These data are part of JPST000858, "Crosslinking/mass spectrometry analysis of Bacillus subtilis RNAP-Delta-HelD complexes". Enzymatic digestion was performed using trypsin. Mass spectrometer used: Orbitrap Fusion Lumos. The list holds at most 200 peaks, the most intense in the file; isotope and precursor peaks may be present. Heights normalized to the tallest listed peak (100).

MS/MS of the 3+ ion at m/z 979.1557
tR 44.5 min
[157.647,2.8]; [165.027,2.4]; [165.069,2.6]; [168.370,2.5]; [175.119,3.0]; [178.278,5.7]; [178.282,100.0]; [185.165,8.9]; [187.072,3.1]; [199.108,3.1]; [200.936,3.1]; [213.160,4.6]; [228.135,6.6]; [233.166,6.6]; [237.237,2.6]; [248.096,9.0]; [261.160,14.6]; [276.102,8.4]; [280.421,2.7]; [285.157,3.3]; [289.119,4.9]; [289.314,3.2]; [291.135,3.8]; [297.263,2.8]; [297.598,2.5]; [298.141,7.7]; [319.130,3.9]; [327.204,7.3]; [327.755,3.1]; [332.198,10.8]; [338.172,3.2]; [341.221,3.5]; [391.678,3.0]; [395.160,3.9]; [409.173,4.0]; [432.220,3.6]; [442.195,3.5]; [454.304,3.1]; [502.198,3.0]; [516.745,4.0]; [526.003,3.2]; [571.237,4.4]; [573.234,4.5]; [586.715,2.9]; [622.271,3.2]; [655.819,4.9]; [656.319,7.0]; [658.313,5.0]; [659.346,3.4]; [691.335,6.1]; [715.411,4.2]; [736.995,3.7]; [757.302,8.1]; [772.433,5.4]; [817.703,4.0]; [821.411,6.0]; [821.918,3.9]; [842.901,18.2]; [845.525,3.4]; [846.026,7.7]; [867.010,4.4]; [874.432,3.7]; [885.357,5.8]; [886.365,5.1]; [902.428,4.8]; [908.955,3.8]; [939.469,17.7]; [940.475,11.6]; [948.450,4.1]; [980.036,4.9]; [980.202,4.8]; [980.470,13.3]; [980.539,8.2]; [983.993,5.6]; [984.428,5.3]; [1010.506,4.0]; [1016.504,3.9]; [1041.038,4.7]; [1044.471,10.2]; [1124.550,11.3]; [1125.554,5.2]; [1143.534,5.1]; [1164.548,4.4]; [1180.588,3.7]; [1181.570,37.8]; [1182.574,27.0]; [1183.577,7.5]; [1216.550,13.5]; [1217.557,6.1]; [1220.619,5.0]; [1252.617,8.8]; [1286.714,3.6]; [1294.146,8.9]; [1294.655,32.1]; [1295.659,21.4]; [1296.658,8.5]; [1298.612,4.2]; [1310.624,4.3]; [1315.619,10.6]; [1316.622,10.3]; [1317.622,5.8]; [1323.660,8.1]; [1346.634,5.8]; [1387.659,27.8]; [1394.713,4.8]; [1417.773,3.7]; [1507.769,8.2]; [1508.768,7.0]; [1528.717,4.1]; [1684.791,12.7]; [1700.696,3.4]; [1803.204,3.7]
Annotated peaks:
a2 233.17
b2 261.16
IGN internal 285.16
VIN internal 327.20
b3 332.20
QVI internal 341.22
PTDQ internal 442.20
PTDQE internal 571.24
a8 874.43
b8 902.43
y8 1010.51
y9 1124.55
y9 isotope 1125.55
y10-NH3 1164.55
y10 1181.57
y10 isotope 1182.57
y10 2nd isotope 1183.58
b11 1216.55
b11 isotope 1217.56
y11 1294.66
y11 isotope 1295.66
y11 2nd isotope 1296.66
b12 1315.62
b12 isotope 1316.62
b12 2nd isotope 1317.62
y13 1507.77
y13 isotope 1508.77
Best match: IFAPTDQEGEQVINVIGNSYIEEEIK (0.90)
Chemical formula: C130H203N31O46 | Monoisotopic mass: 2934.4498 Da | Mass error: -1.6 ppm | Intensity explained: 33% | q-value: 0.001 | Residues whose order the peaks leave open: I1-F2, P4-E8, G9-Q11, N14-V15, S19-K26